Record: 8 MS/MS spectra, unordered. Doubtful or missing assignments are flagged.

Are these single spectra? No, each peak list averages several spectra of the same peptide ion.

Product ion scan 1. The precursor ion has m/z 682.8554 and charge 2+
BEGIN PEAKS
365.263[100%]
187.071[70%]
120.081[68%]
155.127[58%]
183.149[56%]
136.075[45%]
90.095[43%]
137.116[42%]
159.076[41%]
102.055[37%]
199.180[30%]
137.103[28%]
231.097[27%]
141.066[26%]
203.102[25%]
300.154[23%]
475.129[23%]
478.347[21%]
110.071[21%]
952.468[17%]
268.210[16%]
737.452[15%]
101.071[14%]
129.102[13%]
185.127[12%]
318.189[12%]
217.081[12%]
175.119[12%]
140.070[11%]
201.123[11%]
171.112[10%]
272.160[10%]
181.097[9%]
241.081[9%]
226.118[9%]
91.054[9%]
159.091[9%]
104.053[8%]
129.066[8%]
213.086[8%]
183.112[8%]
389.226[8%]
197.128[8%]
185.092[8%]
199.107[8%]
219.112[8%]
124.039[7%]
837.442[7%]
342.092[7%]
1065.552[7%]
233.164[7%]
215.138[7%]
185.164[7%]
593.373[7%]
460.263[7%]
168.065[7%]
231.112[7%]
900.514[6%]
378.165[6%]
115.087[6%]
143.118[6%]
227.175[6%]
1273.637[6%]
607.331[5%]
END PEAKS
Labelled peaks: 365.263 is y3, 187.071 is b2, 155.127 is y1, 137.116 is y1-H2O, 159.076 is a2, 102.055 is imm(E), 300.154 is b3, 475.129 is internal-DEDD, 478.347 is y4, 952.468 is y8, 268.210 is y2, 272.160 is a3, 837.442 is y7, 1065.552 is y9, 593.373 is y5
Potential peptides:
  GEIIDEDDLPIK(+8): 0.99
Modifications: a heavy SILAC label on K12 | Elemental formula: C53[13C]6H97N11[15N]2O23 | Theoretical neutral mass: 1363.6962 Da | Bonds covered: 9 of 11 | Protein: Serine--tRNA ligase (serS, P0A8L1) | Residues whose order the peaks leave open: G1-E2, E6-D7

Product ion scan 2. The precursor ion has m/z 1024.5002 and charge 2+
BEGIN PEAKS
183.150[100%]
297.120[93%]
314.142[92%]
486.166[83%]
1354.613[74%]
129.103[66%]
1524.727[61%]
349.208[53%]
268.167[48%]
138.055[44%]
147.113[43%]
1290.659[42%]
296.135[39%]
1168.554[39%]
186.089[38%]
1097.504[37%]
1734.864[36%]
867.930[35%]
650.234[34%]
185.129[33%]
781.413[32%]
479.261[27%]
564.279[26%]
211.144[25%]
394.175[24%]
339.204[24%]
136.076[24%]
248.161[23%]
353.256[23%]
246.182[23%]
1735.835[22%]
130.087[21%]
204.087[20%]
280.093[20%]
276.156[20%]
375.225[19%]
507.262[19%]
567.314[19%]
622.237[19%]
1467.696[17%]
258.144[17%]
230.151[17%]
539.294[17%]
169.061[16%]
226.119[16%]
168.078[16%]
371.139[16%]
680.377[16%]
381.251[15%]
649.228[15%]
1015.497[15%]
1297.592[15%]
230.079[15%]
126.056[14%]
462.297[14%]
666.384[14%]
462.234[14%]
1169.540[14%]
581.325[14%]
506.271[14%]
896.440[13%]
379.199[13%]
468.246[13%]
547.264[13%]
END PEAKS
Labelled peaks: 183.150 is internal-PI-CO, 297.120 is b3-NH3, 314.142 is b3, 1354.613 is y12, 129.103 is y1-H2O, 1524.727 is y14, 349.208 is y3, 268.167 is internal-PIG, 147.113 is y1, 296.135 is b3-H2O, 1168.554 is y10, 186.089 is b2, 1097.504 is y9, 1734.864 is y16, 867.930 is y16^2+, 781.413 is y6, 564.279 is b6-NH3, 211.144 is internal-PI, 394.175 is b4-NH3, 339.204 is internal-QPI, 248.161 is y2, 130.087 is y1-NH3, 507.262 is b5-NH3, 567.314 is internal-PIGLGE, 1467.696 is y13, 230.151 is y2-H2O, 169.061 is b2-NH3, 226.119 is internal-QP, 168.078 is b2-H2O, 381.251 is internal-PIGL, 1015.497 is precursor-H2O^2+, 1297.592 is y11, 230.079 is internal-ND, 462.297 is y4, 1169.540 is y10 isotope, 506.271 is b5-H2O, 896.440 is y7
Potential peptides:
  QGQPIGLGEASNDTW(diox)ITTK: 0.99
Modifications: dioxidation on W15 | Elemental formula: C87H138N24O33 | Theoretical neutral mass: 2046.9858 Da | Bonds covered: 14 of 18 | Protein: Outer membrane lipoprotein DolP (dolP, P64596) | Residues whose order the peaks leave open: Q1-G2, P4-I5, S11-N12, T14-W15

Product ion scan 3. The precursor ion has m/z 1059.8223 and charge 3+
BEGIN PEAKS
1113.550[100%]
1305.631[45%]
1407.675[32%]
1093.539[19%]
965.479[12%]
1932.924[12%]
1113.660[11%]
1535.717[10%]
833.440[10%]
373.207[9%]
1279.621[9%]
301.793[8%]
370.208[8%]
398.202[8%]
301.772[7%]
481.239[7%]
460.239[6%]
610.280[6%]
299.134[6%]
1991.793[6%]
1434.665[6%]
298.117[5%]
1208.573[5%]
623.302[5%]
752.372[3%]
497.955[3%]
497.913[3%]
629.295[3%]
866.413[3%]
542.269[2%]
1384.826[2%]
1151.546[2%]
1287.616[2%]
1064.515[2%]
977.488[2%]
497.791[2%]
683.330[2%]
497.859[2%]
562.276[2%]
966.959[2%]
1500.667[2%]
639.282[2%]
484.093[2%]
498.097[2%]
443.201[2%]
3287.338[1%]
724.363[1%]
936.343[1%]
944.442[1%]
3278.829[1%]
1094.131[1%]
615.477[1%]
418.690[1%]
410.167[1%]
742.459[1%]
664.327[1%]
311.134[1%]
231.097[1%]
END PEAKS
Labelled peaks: 1305.631 is y13, 1932.924 is y20, 1535.717 is y15, 833.440 is y7, 373.207 is y3, 398.202 is internal-PSGGV, 460.239 is y4, 299.134 is internal-PSGG, 1434.665 is y14, 1208.573 is y12, 623.302 is y5, 866.413 is y18-NH3^2+, 542.269 is internal-VQWQ, 1151.546 is y11, 1287.616 is y13-H2O, 1064.515 is y10, 977.488 is y9, 966.959 is y20^2+, 443.201 is internal-QWQ
Potential peptides:
  GTTH(ph)LNVQWQPSGGVTEPGSSGSPIYSPEK: 0.90
Modifications: phosphorylation on H4 | Elemental formula: C135H206N37O50P | Theoretical neutral mass: 3176.4452 Da | Bonds covered: 12 of 29 | Residues whose order the peaks leave open: G1-Q10, P11-V15, G22-S23, P24-I25, P28-K30

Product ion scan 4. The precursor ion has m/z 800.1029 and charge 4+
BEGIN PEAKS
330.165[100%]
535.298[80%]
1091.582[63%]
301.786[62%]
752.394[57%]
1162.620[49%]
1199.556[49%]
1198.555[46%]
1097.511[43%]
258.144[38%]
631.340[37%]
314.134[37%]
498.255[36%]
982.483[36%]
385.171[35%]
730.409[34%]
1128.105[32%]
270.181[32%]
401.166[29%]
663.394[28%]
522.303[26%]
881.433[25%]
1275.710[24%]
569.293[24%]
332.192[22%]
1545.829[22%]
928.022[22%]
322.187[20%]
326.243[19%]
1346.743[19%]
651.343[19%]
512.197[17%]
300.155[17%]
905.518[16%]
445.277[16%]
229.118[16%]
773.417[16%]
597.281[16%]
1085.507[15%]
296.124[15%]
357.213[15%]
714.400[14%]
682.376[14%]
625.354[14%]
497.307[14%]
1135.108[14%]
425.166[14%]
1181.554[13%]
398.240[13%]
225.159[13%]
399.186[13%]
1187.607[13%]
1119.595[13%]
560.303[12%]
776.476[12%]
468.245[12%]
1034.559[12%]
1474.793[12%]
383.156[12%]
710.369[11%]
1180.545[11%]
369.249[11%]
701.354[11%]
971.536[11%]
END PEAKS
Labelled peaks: 631.340 is y6, 730.409 is y7, 332.192 is y3, 445.277 is y4, 560.303 is y5
Potential peptides:
  VVGAMT(ph)GPVAQYGDQEFT(ph)GAEQAVADINAK: 0.25
  VVGAMT(ph)GPVAQY(ph)GDQEFTGAEQAVADINAK: 0.15
  VVGAMTGPVAQY(ph)GDQEFT(ph)GAEQAVADINAK: 0.15

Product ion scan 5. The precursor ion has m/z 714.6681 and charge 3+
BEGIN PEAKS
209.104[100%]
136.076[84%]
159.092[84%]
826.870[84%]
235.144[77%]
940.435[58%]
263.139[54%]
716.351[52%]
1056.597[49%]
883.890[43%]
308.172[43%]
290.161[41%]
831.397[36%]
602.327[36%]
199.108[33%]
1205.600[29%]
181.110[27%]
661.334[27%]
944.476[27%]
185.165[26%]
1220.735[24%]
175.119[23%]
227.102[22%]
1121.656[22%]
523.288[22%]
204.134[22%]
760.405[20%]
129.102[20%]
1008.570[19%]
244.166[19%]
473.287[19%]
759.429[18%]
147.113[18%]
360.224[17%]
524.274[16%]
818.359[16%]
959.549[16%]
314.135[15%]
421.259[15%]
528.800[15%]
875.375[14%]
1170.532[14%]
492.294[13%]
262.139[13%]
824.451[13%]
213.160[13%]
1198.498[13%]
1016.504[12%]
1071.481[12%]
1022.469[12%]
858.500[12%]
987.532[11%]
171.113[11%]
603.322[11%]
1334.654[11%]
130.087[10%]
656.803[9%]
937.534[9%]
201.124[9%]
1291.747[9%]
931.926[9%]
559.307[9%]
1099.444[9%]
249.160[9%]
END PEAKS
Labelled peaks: 136.076 is imm(Y), 826.870 is y14^2+, 235.144 is a2, 940.435 is y16^2+, 263.139 is b2, 883.890 is y15^2+, 831.397 is y7, 602.327 is y5, 944.476 is y8, 175.119 is y1, 473.287 is y4, 818.359 is y14-NH3^2+, 875.375 is y15-NH3^2+, 603.322 is y5 isotope, 931.926 is y16-NH3^2+, 1099.444 is b9
Potential peptides:
  VYLNPQDC(cam)SVINDEALNR plus a sodium ion in place of a proton (+21.982 Da), site not determined: 0.99
Protein: Putative glucose-6-phosphate 1-epimerase (yeaD, P39173)

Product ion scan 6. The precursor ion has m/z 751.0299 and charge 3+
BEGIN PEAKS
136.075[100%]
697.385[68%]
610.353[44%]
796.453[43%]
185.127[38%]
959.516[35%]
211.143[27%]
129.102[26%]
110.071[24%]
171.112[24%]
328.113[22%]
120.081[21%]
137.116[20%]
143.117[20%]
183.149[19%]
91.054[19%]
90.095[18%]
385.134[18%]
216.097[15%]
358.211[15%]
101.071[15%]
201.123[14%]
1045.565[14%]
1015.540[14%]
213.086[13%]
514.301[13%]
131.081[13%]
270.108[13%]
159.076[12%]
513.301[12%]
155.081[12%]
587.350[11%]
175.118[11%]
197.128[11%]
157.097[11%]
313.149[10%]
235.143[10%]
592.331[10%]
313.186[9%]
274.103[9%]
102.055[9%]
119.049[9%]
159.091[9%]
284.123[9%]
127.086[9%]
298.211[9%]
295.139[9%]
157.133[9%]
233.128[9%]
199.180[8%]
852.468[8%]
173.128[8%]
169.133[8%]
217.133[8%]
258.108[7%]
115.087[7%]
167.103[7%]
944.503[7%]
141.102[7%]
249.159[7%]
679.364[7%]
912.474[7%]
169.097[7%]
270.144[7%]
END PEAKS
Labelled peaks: 136.075 is imm(Y), 697.385 is y6, 610.353 is y5, 796.453 is y7, 185.127 is y1, 959.516 is y8, 328.113 is internal-PDD, 385.134 is internal-GPDD, 101.071 is imm(Q), 131.081 is a2, 270.108 is internal-GPD, 159.076 is b2, 513.301 is y4, 313.149 is internal-PSQ, 274.103 is b3, 298.211 is y2, 295.139 is internal-PSQ-H2O
Potential peptides:
  SADSSYLAGPDDIYVSPSQIR(+10): 0.90
Modifications: a heavy SILAC label on R21 | Elemental formula: C91[13C]6H149N21[15N]4O36 | Theoretical neutral mass: 2250.0680 Da | Bonds covered: 9 of 20 | Protein: Transcription termination factor Rho (rho, P0AG30) | Residues whose order the peaks leave open: S1-A2, S4-I13, S18-Q19

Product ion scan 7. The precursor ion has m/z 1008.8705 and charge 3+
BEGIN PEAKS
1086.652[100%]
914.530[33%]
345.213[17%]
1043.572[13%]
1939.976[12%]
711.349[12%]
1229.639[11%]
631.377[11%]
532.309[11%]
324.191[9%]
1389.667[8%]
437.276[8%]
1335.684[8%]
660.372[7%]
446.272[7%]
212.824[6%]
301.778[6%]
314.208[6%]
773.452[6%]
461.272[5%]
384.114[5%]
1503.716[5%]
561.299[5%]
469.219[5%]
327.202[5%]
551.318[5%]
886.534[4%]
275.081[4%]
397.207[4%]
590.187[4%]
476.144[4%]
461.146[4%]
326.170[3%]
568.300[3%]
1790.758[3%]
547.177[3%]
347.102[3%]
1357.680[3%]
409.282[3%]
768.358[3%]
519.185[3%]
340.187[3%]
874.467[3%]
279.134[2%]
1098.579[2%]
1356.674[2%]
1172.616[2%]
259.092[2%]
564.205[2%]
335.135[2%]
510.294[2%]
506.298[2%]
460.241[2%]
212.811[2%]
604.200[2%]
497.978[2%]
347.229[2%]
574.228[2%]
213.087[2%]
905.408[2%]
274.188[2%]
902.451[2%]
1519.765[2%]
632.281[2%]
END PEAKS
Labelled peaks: 914.530 is y9, 1043.572 is y10, 1229.639 is y12, 631.377 is y6, 532.309 is y5, 461.272 is y4, 327.202 is internal-VLN, 275.081 is internal-NCG, 568.300 is internal-PSVVAN, 1172.616 is y11, 347.229 is y3
Potential peptides:
  ALRAM(ox)EAPLRQIVLNCGEEPSVVANTVK: 0.90
Modifications: oxidation on M5 | Elemental formula: C129H222N38O41S2 | Theoretical neutral mass: 3023.5896 Da | Bonds covered: 8 of 27 | Protein: Chaperonin GroEL (groEL, P0A6F5) | Residues whose order the peaks leave open: A1-C16, P20-V22, T26-K28

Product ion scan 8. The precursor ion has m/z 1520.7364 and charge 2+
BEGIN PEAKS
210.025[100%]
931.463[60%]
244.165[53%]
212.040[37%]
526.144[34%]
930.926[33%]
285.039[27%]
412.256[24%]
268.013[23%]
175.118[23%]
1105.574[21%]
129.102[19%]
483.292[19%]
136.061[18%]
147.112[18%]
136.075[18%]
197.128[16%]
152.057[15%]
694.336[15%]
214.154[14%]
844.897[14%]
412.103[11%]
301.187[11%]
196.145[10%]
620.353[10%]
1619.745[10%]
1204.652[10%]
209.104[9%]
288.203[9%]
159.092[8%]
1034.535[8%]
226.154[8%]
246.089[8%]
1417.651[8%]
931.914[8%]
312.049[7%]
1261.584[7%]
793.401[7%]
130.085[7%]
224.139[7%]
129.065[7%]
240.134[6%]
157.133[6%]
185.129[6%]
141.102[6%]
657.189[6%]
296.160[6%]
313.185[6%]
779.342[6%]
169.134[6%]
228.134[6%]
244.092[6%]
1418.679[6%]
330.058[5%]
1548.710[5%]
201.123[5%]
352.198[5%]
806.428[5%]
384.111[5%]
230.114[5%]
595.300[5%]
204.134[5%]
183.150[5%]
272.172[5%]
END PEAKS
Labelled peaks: 244.165 is y2, 412.256 is y4, 1105.574 is y10, 129.102 is y1-H2O, 483.292 is y5, 147.112 is y1, 136.075 is imm(Y), 620.353 is y6, 1204.652 is y11, 159.092 is imm(W), 1034.535 is y9, 226.154 is y2-H2O, 130.085 is y1-NH3, 240.134 is internal-APA, 806.428 is y7, 230.114 is internal-SAA
Potential peptides:
  EEYPQSAAIDLRCVNM(ox)VADLWHAPAPK: 0.90
Modifications: oxidation on M16 | Elemental formula: C134H206N36O41S2 | Theoretical neutral mass: 3039.4583 Da | Bonds covered: 9 of 26 | Residues whose order the peaks leave open: E1-M16, D19-L20, P24-A25

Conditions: The biological source of the sample is Escherichia coli. Peptide fragmentation: HCD.